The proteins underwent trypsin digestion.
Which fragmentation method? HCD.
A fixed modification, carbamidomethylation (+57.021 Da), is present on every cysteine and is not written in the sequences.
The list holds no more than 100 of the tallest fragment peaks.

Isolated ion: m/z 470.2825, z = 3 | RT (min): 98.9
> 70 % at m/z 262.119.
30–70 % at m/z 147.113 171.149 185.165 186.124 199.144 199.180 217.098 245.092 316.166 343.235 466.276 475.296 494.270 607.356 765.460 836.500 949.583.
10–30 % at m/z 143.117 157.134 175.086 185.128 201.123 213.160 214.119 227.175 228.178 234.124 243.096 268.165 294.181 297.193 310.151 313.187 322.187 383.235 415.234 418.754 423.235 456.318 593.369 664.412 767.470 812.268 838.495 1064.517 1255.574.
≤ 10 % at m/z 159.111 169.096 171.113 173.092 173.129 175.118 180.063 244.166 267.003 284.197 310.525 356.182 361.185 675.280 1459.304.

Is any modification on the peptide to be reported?
No.

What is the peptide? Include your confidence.
FNVVLATAHLPVK
Probability: 99%
Other possibilities: none

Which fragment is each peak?
  147.113 y1
  343.235 y3
  456.318 y4
  297.193 y5 2+
  664.412 y6
  765.460 y7
  383.235 y7 2+
  836.500 y8
  418.754 y8 2+
  949.583 y9
  475.296 y9 2+
  262.119 b2
  361.185 b3
  245.092 b2-NH3
  234.124 a2
  284.197 int. VLA
  310.151 int. TAH
  313.187 int. NVV
  322.187 int. AHL
  423.235 int. TAHL

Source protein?
Pyridoxal phosphate biosynthetic protein (B9G79_00080, A0A1Z3N3W7, Bdellovibrio bacteriovorus), residues 145 to 157.

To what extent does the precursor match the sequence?
Compared with the calculated m/z (470.2819), the error amounts to +1.3 ppm.

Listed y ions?
y1, y3, y4, y5, y6, y7, y8 and y9.